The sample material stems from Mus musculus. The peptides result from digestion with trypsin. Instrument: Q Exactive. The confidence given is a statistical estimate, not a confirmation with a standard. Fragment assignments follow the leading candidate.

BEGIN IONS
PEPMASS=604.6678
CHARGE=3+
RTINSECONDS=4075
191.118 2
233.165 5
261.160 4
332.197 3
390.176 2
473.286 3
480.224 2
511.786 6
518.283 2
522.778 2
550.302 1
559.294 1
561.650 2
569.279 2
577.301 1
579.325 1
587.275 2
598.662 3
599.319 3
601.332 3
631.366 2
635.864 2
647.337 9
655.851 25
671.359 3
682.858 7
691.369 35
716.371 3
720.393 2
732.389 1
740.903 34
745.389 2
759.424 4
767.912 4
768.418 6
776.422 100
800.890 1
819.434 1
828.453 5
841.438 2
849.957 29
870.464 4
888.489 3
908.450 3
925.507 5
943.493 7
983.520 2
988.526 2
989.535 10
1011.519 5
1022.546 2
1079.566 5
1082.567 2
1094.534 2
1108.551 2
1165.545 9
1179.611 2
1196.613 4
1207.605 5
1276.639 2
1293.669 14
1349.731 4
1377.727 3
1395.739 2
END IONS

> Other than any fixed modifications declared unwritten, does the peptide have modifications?
No, nothing to report.

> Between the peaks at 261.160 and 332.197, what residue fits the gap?
The gap amounts to 71.037; the matching residue is alanine (A) at residue mass 71.037.

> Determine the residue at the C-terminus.
R = arginine.

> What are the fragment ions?
233.165 [a2]; 261.160 [b2]; 332.197 [b3]; 473.286 [y4]; 550.302 [y9 2+]; 598.662 [precursor-H2O 3+]; 647.337 [y11-NH3 2+]; 655.851 [y11 2+]; 682.858 [y12-NH3 2+]; 691.369 [y12 2+]; 716.371 [y6]; 732.389 [y13-NH3 2+]; 740.903 [y13 2+]; 767.912 [y14-NH3 2+]; 768.418 [y14-NH3 2+ isotope]; 776.422 [y14 2+]; 841.438 [y15-NH3 2+]; 849.957 [y15 2+]; 943.493 [y8]; 1082.567 [y9-NH3]; 1196.613 [y10-NH3]; 1293.669 [y11-NH3]

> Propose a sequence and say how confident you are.
LFAVAPNRNLNEQGLR (99%)

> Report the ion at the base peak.
mz=776.422; ion=y14 2+; description=the last 14 residues (AVAPNRNLNEQGLR), charge 2+